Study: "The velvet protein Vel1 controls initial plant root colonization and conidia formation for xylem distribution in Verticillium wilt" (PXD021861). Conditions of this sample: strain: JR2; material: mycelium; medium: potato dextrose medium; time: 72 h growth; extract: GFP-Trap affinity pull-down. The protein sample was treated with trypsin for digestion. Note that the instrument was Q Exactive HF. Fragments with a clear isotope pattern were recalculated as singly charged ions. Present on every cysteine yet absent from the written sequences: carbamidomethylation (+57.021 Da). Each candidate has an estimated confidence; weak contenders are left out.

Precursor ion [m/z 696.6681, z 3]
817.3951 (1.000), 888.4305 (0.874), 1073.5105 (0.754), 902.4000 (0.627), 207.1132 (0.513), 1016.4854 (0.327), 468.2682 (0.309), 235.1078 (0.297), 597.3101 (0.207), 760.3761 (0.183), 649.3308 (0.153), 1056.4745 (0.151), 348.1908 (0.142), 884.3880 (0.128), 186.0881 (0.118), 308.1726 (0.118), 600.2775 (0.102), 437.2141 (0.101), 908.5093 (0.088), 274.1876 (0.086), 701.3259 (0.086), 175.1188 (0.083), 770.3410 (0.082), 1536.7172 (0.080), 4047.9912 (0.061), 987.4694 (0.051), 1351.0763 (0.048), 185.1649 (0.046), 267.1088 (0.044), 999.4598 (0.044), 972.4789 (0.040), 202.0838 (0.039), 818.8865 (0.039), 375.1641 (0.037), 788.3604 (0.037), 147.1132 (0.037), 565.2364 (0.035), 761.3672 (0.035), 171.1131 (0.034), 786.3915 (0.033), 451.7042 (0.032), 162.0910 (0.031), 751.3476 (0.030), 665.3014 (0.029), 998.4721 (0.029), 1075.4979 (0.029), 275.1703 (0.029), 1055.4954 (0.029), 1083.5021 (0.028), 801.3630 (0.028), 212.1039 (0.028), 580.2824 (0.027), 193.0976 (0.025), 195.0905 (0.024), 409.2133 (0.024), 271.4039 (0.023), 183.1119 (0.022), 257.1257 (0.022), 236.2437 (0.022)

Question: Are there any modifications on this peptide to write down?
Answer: Nope.

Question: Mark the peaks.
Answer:
y1 +R	175.1188
y2 +V	274.1876
y4 +GH	468.2682
y5 +E	597.3101
y6 +Y	760.3761
y7 +G	817.3951
y8 +A	888.4305
y9 +Q	1016.4854
y10 +G	1073.5105
b2 +LG	171.1131
b3 +H	308.1726
b4 +E	437.2141
b5 +Y	600.2775
b6 +T	701.3259
b7 +S	788.3604
b8 +N	902.4000
b8^2	451.7042
y5-NH3	580.2824
y9-NH3	999.4598
b7-H2O	770.3410
b8-H2O	884.3880
internal GQ	186.0881
internal SN	202.0838
internal GQA	257.1257
internal HE	267.1088

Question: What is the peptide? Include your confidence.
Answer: {"LGHEYTSNIGQAGYEGHVR": 0.99}

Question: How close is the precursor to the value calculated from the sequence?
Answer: The error is +0.2 ppm, given a calculated m/z of 696.6680.

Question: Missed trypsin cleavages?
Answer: The peptide contains none.

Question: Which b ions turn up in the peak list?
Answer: b2, b3, b4, b5, b6, b7 and b8.